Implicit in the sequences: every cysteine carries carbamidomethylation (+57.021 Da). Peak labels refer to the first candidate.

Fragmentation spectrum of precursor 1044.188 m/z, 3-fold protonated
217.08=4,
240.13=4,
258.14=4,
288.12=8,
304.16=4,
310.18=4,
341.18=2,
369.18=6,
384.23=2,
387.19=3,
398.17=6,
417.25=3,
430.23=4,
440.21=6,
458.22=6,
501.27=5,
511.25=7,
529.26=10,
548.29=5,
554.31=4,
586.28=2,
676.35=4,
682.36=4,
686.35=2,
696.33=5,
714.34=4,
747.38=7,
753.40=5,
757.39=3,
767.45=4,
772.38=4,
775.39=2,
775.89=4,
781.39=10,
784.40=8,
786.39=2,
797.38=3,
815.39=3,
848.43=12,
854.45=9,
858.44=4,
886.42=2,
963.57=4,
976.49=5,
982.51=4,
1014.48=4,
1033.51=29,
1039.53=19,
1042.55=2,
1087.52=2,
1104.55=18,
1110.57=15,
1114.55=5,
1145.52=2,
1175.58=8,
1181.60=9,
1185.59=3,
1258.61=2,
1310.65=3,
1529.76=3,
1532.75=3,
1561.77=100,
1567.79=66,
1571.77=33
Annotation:
y15 1561.77
y9 1033.51
y10 1104.55
y7 848.43
y15^2 781.39
y11 1175.58
internal SEA 288.12
y6 747.38
y8 976.49
y13^2 696.33
y4 548.29
y15-H2O^2 772.38
y5 676.35
y2 304.16
internal SE 217.08
internal EK 258.14
internal EK-H2O 240.13
internal GLSE 387.19
y3 417.25
y10-NH3 1087.52
Ranking:
1. [Acetyl]-NQSLVEENEKLSRGLSEAAGQTAQMLER - 0.90
Mods: acetylation on the N-terminus; Formula: C128H216N40O49S; Intensity explained: 44%; Protein match: Chromosome-associated kinesin KIF4A (KIF4A, O95239); Species: Homo sapiens; Residues whose order the peaks leave open: N1-R13, G14-L15, S16-E17, E27-R28

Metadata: The sample was obtained from Homo sapiens. Recorded for this sample: strain: A549; material: cells; treatment: TNF-alpha; extract: diGly ubiquitin remnant enrichment, SCX fractionation; method: SILAC labelling; fraction: 1. The protease used was trypsin. How were the ions fragmented? By HCD.